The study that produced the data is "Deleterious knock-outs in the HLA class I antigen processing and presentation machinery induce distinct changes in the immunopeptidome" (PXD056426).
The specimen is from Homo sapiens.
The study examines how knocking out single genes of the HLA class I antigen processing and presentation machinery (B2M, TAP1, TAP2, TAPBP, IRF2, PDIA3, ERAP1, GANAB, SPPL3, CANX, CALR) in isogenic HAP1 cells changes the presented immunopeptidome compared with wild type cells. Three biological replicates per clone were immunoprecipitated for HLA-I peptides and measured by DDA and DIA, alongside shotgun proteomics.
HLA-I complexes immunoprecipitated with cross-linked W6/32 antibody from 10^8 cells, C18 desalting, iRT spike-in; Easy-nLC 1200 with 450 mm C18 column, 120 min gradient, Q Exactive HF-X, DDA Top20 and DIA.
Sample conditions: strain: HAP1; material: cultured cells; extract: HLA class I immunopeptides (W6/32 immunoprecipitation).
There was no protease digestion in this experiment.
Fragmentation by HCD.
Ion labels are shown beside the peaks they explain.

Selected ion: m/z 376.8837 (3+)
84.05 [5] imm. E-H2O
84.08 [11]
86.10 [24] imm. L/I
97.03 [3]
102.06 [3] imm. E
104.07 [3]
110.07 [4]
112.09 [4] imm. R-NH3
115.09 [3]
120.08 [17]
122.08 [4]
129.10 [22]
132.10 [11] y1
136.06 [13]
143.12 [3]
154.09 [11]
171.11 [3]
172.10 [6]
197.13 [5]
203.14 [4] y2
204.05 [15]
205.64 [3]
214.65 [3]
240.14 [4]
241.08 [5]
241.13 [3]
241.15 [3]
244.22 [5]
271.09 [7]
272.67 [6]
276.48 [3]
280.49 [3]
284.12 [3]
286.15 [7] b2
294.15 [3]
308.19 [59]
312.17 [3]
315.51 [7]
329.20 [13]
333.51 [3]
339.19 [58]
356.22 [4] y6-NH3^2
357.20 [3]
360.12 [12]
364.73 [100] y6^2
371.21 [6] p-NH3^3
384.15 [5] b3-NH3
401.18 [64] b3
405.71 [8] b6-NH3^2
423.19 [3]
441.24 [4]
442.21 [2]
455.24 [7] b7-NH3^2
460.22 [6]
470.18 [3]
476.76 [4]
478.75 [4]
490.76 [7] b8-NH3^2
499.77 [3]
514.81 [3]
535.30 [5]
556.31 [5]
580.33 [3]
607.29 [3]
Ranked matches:
- REDNRRVAL | 0.98
Formula: C45H81N19O15
Monoisotopic mass: 1127.6160 Da
Precursor error: +11.8 ppm
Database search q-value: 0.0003
Protein: Protein YIPF1 (YIPF1, Q9Y548)
Taxon: Homo sapiens
Order not fixed by the main ion series: R1-E2, N4-V7